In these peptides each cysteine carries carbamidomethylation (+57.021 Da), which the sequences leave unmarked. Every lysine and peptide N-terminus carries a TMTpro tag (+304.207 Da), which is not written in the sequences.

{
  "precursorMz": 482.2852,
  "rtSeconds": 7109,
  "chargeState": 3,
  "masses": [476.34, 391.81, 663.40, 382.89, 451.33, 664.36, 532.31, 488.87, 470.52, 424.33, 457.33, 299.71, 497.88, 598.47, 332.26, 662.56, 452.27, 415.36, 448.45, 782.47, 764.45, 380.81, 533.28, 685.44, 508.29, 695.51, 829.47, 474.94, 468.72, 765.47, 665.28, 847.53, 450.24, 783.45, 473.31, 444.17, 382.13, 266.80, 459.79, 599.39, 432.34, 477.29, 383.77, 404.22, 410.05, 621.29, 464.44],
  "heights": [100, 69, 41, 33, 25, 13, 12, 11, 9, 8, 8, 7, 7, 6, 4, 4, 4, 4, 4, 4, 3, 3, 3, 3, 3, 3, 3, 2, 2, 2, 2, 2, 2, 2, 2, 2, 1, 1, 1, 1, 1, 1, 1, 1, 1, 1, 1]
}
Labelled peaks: 451.33 is y1, 598.47 is y2, 299.71 is y2^2, 685.44 is y3, 782.47 is y4, 391.81 is y4^2, 457.33 is y5^2, 532.31 is b2, 663.40 is b3, 380.81 is b4^2, 847.53 is b5, 424.33 is b5^2, 497.88 is b6^2, 764.45 is y4-H2O, 382.89 is y4-H2O^2, 829.47 is b5-H2O, 415.36 is b5-H2O^2, 488.87 is b6-H2O^2, 476.34 is parent-H2O^3, 452.27 is y1 isotope, 533.28 is b2 isotope, 599.39 is y2 isotope, 664.36 is b3 isotope, 783.45 is y4 isotope
ID: VQMPSFK
Est. probability: 0.99
Competing matches: none
Modifications: only the fixed ones | Chemical formula: C54[13C]14H111N11[15N]4O16S | Error: -4.7 ppm | Cleavages seen: 5 of 6 | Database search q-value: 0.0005

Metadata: Sample origin: Homo sapiens. The sample: strain: HEK293A; material: cells; extract: streptavidin pulldown of biotinylated proteins; multiplexed conditions: Galphaq(Q209L)-TurboID, Galphaq(wild type)-TurboID, TurboID-CaaX control. Protease: trypsin. Which instrument and fragmentation? Orbitrap Fusion and CID. Fragment m/z values are accurate only to about 0.5.